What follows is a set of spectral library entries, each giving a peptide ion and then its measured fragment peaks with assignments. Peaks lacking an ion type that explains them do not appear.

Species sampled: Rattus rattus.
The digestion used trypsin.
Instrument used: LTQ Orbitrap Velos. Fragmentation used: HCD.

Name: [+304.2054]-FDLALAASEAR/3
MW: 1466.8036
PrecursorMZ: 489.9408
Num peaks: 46
102.055 2 Imm-E
112.087 2 Imm-R-NH3
131.082 1 int. AS-CO
141.066 2 int. AS-H2O
143.081 3 int. AA
157.108 1 y1-H2O
157.133 9 int. LA-CO
158.092 10 y1-NH3
159.076 2 int. AS
175.119 21 y1
185.129 8 int. LA
189.087 2 int. SE-CO
199.071 2 int. SE-H2O
201.087 1 int. EA
212.103 3 int. AAS-H2O
217.082 6 int. SE
229.130 10 y2-NH3
230.115 2 int. AAS
246.156 32 y2
256.165 2 int. ALA
270.109 5 int. ASE-H2O
288.120 4 int. ASE
305.210 5 whole tag
358.170 1 y3-NH3
359.155 3 int. AASE
375.200 3 y3
424.283 4 a1
444.220 3 y4-H2O
445.206 3 y4-NH3
452.278 17 b1
462.232 10 y4
515.258 3 y5-H2O
516.240 2 y5-NH3
533.268 22 y5
567.305 100 b2
586.294 4 y6-H2O
587.281 1 y6-NH3
604.305 27 y6
652.396 7 a3
680.389 32 b3
699.369 1 y7-H2O
717.389 10 y7
723.432 4 a4
751.426 21 b4
788.428 2 y8
864.513 4 b5
Confidence: 0.99

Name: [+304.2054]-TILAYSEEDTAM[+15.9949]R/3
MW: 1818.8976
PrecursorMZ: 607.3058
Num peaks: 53
102.055 7 Imm-E
136.076 100 Imm-Y
157.133 2 int. LA-CO
158.092 2 y1-NH3
175.119 15 y1
185.129 1 int. LA
189.087 9 int. SE-CO
199.071 5 int. SE-H2O
207.113 7 int. AY-CO
217.082 10 int. SE
223.107 5 int. YS-CO
233.092 5 int. YS-H2O
235.108 2 int. AY
241.082 3 int. EE-H2O
251.102 4 int. YS
258.156 4 y2-CH4SO
259.092 2 int. EE
305.210 3 whole tag
322.157 3 y2
328.113 4 int. SEE-H2O
329.193 6 y3-CH4SO
346.124 3 int. SEE
393.192 7 y3
406.257 34 b1
430.240 27 y4-CH4SO
491.346 10 a2
494.238 13 y4
501.330 19 b2-H2O
519.341 80 b2
545.267 22 y5-CH4SO
591.254 2 y5-H2O
604.430 7 a3
609.265 13 y5
614.415 3 b3-H2O
632.424 72 b3
674.310 28 y6-CH4SO
675.469 4 a4
685.452 3 b4-H2O
703.462 68 b4
720.299 4 y6-H2O
738.309 15 y6
803.352 18 y7-CH4SO
838.533 3 a5
849.340 2 y7-H2O
866.525 8 b5
867.350 8 y7
890.385 33 y8-CH4SO
935.547 4 b6-H2O
936.377 3 y8-H2O
954.384 12 y8
1053.448 10 y9-CH4SO
1117.457 2 y9
1124.480 4 y10-CH4SO
Confidence: 0.99

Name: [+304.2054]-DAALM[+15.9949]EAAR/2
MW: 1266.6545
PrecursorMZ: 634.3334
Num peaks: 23
102.055 12 Imm-E
112.087 17 Imm-R-NH3
158.092 52 y1-NH3
175.119 100 y1
229.130 21 y2-NH3
246.156 8 y2
254.116 3 int. EAA-H2O
256.165 4 int. AAL
272.124 8 int. EAA
300.167 12 y3-NH3
317.193 29 y3
420.237 75 b1
428.225 8 y4-H2O
446.237 12 y4
463.280 9 a2
491.273 36 b2
529.275 8 y5-CH4SO
534.318 10 a3
562.311 45 b3
647.397 3 a4
675.395 10 b4
758.426 4 b5-CH4SO
784.432 14 y8-CH4SO
Confidence: 0.99

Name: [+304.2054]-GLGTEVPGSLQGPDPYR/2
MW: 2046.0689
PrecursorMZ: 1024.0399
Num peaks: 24
101.070 3 Imm-Q
112.087 9 Imm-R-NH3
136.076 27 Imm-Y
157.108 3 y1-H2O
158.092 30 y1-NH3
175.119 100 y1
224.102 16 int. PGS-H2O
242.113 29 int. PGS
270.108 12 int. GPD
305.208 4 whole tag
321.155 40 y2-NH3
338.182 8 y2
355.199 5 int. PGSL
362.230 69 b1
417.225 8 y3-H2O
418.208 27 y3-NH3
435.235 93 y3
447.320 22 a2
475.316 15 b2
532.335 13 b3
615.371 7 b4-H2O
633.388 5 b4
734.429 4 a5
762.424 10 b5
Confidence: 0.99

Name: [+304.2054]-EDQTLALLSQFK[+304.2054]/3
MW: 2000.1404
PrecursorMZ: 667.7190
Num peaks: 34
101.071 8 Imm-Q
157.134 7 int. LA-CO
173.129 3 int. LS-CO
183.113 3 int. LS-H2O
185.129 8 int. LA
199.181 8 int. LL-CO
201.124 6 int. LS
216.098 16 int. SQ
227.175 4 int. LL
244.093 3 int. DQ
305.209 9 whole tag
406.255 3 a1
434.252 48 b1
451.315 60 y1
531.269 6 b2-H2O
549.279 77 b2
598.383 42 y2
649.343 5 a3
677.338 57 b3
708.431 3 y3-H2O
709.416 10 y3-NH3
726.440 4 y3
750.391 12 a4
760.375 85 b4-H2O
778.385 100 b4
813.474 17 y4
863.475 14 a5
873.458 16 b5-H2O
891.470 57 b5
926.562 4 y5
934.514 8 a6
944.494 5 b6-H2O
962.507 92 b6
1075.590 13 b7
Confidence: 0.99